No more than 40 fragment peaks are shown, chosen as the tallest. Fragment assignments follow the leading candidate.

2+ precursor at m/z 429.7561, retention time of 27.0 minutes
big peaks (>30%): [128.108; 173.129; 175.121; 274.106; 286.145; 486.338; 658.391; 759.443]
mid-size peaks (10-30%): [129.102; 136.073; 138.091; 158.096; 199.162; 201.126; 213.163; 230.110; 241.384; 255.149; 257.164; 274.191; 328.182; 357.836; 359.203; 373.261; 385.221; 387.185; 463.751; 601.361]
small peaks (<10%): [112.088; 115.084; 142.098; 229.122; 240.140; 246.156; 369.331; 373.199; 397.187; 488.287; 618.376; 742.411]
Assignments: 112.088: immonium R-NH3 | 158.096: y(1)-NH3+ | 173.129: a(2)+ | 175.121: y(1)+ | 201.126: b(2)+ | 213.163: internal LV | 229.122: internal DL | 240.140: b(3)-H2O+ | 257.164: y(2)-NH3+ | 274.106: internal TGD | 274.191: y(2)+ | 286.145: internal GDL | 373.261: y(3)+ | 486.338: y(4)+ | 601.361: y(5)+ | 658.391: y(6)+ | 742.411: y(7)-NH3+ | 759.443: y(7)+
Likeliest peptide: VTGDLVVR
Confidence: 99%
Modified residues: none; Formula: C37H67N11O12; Monoisotopic mass: 857.4971 Da; Error: +0.7 ppm; Share of listed intensity explained: 67%; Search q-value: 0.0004; Protein match: Phenylalanine--tRNA ligase beta subunit (pheT, Q8NQN6); Protein positions: 292-299; Measured neutral mass: 857.498 Da

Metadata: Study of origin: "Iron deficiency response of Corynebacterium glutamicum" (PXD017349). Derived from Corynebacterium glutamicum ATCC 13032. The sample: strain: ATCC 13032; genotype: wild type; material: cells; medium: glucose minimal medium; time: late exponential phase; treatment: regular iron; dose: 36 µM iron. Proteins were cut into peptides with trypsin. Mass spectrometer used: TripleTOF 6600.